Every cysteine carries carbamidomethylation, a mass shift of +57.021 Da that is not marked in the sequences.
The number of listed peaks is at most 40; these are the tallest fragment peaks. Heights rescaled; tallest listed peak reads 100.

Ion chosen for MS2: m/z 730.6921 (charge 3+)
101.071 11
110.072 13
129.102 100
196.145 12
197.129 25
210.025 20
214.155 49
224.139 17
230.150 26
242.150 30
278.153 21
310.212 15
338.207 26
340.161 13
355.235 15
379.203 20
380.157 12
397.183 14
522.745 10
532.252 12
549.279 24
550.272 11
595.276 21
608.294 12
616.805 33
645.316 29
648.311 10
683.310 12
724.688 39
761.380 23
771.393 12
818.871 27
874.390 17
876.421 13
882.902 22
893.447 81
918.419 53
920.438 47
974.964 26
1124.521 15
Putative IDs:
1. QLIAQDNETEKPIDSETKM: strong
Precursor error: +1.0 ppm | Share of listed intensity explained: 49% | Cleavages seen: 8 of 18 | Source protein: Excitatory amino acid transporter 1 (SLC1A3, P43003) | Residues: 524-542 | Protein's organism: Homo sapiens | Observed mass: 2189.054 Da | Residues the ladder does not order: Q1-L2, D6-K11, P12-D14, S15-E16, K18-M19
What each peak is:
101.071 11 a1
110.072 13 none
129.102 100 none
196.145 12 none
197.129 25 none
210.025 20 none
214.155 49 a2
224.139 17 b2-H2O
230.150 26 internal TK
242.150 30 b2
278.153 21 y2
310.212 15 none
338.207 26 b3-NH3
340.161 13 none
355.235 15 b3
379.203 20 y3
380.157 12 none
397.183 14 none
522.745 10 none
532.252 12 none
549.279 24 none
550.272 11 none
595.276 21 y5
608.294 12 none
616.805 33 none
645.316 29 none
648.311 10 none
683.310 12 none
724.688 39 precursor-H2O 3+
761.380 23 none
771.393 12 none
818.871 27 y14 2+
874.390 17 y15-NH3 2+
876.421 13 none
882.902 22 y15 2+
893.447 81 none
918.419 53 y16 2+
920.438 47 y8
974.964 26 y17 2+
1124.521 15 b10-H2O

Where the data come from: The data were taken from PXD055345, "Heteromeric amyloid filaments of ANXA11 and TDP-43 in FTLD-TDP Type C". Source species: Homo sapiens. Experimental condition: material: prefrontal cortex, sarkosyl-insoluble filament extract; clinical group: FTLD-TDP type C; extract: sarkosyl-insoluble, chymotrypsin digest; fraction: 2. The digestion used chymotrypsin. The instrument was Q Exactive Plus, and the fragmentation method was HCD.